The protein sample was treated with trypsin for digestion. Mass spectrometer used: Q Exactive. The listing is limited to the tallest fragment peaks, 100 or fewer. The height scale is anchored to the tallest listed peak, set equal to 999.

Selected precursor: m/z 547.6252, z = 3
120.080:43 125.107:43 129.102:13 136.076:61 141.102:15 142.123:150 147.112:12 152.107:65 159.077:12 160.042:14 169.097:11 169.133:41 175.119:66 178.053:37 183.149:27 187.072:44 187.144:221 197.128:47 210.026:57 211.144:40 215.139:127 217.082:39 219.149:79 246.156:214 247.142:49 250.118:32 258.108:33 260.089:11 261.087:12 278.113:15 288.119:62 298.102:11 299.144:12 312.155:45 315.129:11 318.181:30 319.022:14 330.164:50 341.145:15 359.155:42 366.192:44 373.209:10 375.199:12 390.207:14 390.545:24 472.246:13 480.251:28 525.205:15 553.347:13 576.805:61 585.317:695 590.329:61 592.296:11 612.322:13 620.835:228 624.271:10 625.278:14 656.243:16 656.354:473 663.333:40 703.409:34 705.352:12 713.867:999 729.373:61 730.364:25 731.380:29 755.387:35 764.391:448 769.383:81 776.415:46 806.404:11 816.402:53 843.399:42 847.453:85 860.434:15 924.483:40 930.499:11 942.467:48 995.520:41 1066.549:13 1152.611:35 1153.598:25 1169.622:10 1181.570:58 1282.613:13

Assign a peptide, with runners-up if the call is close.
LTDAAPLVEAREEAR - near certain, 99%

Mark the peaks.
y13^2 (713.87) | y10^2 (585.32) | y12^2 (656.35) | y14^2 (764.39) | y11^2 (620.84) | a2 (187.14) | y2 (246.16) | b2 (215.14) | y1 (175.12) | int. TDA (288.12) | y10-NH3^2 (576.81) | b3 (330.16) | y8-NH3 (942.47) | b2-H2O (197.13) | b3-H2O (312.16) | y6^2 (366.19) | int. DA (187.07) | y7-NH3 (843.40) | int. TDAA (359.16) | int. PL (211.14) | int. TD (217.08) | y14-H2O^2 (755.39) | int. DAA (258.11) | y6 (731.38) | y8^2 (480.25) | int. PL-CO (183.15) | int. AP-CO (141.10) | y11-NH3^2 (612.32) | y3 (375.20) | int. DA-CO (159.08) | y13-NH3^2 (705.35) | int. AP (169.10) | y10 (1169.62)

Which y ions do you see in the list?
y1, y2, y3, y6, y8, y10, y11, y12, y13 and y14.

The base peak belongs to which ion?
Ion: y13^2. m/z: 713.867. Corresponds to the last 13 residues (DAAPLVEAREEAR), charge 2+.

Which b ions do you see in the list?
b2 and b3.

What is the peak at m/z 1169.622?
At m/z 1169.622: y10, corresponding to the last 10 residues (PLVEAREEAR), charge 1+.